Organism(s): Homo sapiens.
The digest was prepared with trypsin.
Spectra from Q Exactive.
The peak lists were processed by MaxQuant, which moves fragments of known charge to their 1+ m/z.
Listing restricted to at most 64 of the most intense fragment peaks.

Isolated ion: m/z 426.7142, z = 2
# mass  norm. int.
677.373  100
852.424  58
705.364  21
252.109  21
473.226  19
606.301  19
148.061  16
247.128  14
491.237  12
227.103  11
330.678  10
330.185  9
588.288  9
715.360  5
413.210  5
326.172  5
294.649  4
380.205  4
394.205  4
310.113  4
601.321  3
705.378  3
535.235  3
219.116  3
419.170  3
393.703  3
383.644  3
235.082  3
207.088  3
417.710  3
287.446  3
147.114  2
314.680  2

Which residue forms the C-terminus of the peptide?
That is glutamate (E).

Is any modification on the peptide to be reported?
No modifications to list.

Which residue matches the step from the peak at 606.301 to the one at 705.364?
The gap comes to 99.063. The residue that fits is valine (V), residue mass 99.068.

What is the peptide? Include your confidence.
1. HNKPEVE (very high, 98%)

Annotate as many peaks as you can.
y1 148.061
b2-NH3 235.082
y2 247.128
b2 252.109
b5-H2O^2 294.649
int. PEV 326.172
b3 380.205
precursor-H2O^2 417.710
y4 473.226
b5-H2O 588.288
y5 601.321
b5 606.301
a6 677.373
b6 705.364
y6 715.360
precursor 852.424

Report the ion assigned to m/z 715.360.
The ion at m/z 715.360 is y6, corresponding to the last 6 residues (NKPEVE), charge 1+.

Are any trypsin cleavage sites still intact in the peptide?
There are none.

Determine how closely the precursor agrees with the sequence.
Against the calculated m/z of 426.7141, the error is +0.1 ppm.

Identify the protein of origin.
Actin-related protein 2/3 complex subunit 4 (ARPC4, P59998), residues 33 to 39.